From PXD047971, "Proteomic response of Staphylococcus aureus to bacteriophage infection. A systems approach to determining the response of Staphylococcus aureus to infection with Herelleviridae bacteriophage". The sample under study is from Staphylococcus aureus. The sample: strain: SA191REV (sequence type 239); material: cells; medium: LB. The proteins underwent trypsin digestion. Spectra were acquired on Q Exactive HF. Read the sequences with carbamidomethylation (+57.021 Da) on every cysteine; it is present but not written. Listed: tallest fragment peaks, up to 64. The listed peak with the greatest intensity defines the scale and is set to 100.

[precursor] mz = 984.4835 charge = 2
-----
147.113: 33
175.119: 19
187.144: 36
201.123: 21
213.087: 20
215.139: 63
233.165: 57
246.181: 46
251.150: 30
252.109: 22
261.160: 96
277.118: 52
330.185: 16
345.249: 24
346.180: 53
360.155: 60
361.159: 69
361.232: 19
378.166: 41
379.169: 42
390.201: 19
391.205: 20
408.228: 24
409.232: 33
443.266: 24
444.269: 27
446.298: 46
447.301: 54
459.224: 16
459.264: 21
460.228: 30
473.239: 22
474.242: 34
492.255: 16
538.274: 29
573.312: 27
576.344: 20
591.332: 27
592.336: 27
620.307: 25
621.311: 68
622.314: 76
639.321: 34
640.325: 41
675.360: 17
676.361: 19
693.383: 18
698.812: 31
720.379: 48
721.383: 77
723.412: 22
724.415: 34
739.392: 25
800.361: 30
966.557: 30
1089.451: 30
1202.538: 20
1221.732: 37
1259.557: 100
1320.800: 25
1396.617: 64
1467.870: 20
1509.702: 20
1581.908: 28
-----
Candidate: TLMLLHGLSSDETTYMR (prob. 99%)
Modifications: none; Theoretical neutral mass: 1966.9492 Da; Mass error: +1.6 ppm; Backbone bonds with an ion: 9 of 16; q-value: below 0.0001; Observed mass: 1966.952 Da; Order not shown by the fragments: T1-L2, S9-D11, E12-M16
Peaks accounted for:
ion	m/z
y11	1259.56
y12	1396.62
b2	215.14
b3	346.18
b12-18^2+	640.33
a2	187.14
y12^2+	698.81
y6	800.36
y9	1089.45
b4	459.26
y13	1509.70
y10	1202.54
y1	175.12